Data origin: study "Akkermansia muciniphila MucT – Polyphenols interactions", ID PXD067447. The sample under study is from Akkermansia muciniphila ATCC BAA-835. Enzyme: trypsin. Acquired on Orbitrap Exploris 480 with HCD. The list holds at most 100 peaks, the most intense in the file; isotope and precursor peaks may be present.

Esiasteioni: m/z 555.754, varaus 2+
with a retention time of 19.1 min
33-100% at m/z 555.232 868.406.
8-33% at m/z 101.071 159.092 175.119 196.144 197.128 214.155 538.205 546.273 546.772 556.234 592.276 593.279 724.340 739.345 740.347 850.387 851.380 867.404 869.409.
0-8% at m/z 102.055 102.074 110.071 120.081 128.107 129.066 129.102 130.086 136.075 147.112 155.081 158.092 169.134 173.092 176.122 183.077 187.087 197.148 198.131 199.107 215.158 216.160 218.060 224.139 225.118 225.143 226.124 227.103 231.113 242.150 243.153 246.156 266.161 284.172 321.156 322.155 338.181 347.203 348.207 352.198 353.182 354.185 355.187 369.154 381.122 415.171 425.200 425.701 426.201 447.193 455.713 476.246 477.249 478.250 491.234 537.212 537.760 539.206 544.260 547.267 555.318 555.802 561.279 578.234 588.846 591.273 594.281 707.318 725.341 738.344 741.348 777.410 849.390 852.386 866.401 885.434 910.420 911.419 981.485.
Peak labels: 147.112: y1 +K, 284.172: y2 +H, 561.279: y4 +NY, 724.340: y5 +Y, 910.420: y6 +W, 455.713: y6^2, 491.234: y7^2 +A, 129.102: y1-H2O, 130.086: y1-NH3, 266.161: y2-H2O, 707.318: y5-NH3, 183.077: b2-H2O, 369.154: b3-H2O, 102.055: a1, 173.092: a2, 110.071: immonium H, 136.075: immonium Y, 159.092: immonium W, 725.341: y5+i, 911.419: y6+i
Peptide call: EAWYNYHK
ID confidence: 99%
Mods: none
Formula: C53H67N13O14
Calculated monoisotopic mass: 1109.4930 Da
Cleavages seen: 6 of 7
Species: Akkermansia muciniphila
Stretches of unproven order: N5-Y6
Likely also present: QIQFDETAR (2+, m/z 554.28): 175.119: y1, 242.150: b2, 246.156: y2, 347.203: y3, 476.246: y4, 591.273: y5, 738.344: y6, 866.401: y7